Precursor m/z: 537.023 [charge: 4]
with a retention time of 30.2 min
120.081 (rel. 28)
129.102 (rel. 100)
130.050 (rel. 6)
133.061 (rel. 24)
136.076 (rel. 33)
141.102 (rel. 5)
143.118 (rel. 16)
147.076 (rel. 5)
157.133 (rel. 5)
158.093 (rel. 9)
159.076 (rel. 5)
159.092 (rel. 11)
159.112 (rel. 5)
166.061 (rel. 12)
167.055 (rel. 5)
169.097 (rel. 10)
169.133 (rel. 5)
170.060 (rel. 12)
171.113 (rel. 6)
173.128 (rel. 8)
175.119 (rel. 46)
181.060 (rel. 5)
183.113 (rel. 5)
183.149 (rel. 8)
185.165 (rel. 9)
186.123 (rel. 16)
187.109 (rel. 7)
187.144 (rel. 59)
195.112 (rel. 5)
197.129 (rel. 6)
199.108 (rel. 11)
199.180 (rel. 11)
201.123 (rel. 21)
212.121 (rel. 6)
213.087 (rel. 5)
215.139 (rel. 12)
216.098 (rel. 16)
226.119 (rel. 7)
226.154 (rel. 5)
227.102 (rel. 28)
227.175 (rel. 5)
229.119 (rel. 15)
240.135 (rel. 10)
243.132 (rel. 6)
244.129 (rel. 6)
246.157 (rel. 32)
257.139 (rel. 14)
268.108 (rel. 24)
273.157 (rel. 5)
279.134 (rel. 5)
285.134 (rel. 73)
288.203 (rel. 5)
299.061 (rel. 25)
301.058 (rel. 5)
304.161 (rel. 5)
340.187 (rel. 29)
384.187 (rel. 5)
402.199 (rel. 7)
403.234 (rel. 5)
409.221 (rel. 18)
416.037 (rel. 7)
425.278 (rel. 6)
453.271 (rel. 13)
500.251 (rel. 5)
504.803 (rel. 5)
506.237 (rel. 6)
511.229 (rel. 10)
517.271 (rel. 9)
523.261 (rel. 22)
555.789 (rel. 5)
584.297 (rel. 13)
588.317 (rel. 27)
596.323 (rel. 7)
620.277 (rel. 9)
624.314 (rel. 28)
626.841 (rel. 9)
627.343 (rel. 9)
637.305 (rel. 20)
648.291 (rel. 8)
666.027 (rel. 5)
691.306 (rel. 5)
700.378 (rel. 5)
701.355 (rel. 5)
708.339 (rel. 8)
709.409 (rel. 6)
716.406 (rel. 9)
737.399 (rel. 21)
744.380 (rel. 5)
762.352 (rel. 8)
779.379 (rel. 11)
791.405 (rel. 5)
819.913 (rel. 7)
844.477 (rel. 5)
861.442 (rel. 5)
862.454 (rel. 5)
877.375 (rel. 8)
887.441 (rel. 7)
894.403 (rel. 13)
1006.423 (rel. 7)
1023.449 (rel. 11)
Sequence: FHPELLISGKEDAANNYAR (confidence 0.99)
Monoisotopic mass: 2144.0651 Da | Matched intensity: 39% | Cleavages seen: 13 of 18 | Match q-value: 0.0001 | Specificity: one end was not made by the enzyme
Peak annotations: {"y1": 175.12, "y2": 246.16, "y3": 409.22, "y4": 523.26, "y5": 637.31, "y6": 708.34, "y7": 779.38, "y8": 894.40, "y9": 1023.45, "b2": 285.13, "b4": 511.23, "b5": 624.31, "b6": 737.40, "y1-NH3": 158.09, "y4-NH3": 506.24, "y5-NH3": 620.28, "y7-NH3": 762.35, "y8-NH3": 877.38, "y9-NH3": 1006.42, "a2": 257.14, "a5": 596.32, "SGK internal": 273.16, "PEL internal": 340.19, "SGKE internal": 402.20, "PELL internal": 453.27, "imm(F)": 120.08, "imm(Y)": 136.08}

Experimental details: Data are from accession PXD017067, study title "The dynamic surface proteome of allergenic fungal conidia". Live conidia washed in ammonium bicarbonate, shaved with trypsin for 5 min, filtered and dried; secreted proteins purified by C4 SPE and digested. Nano-RSLC C18 reversed-phase, Q Exactive Plus/HF, positive mode, Top10 DDA with HCD. Recorded for this sample: organism: Alternaria alternata; material: resting conidia. Enzyme: trypsin.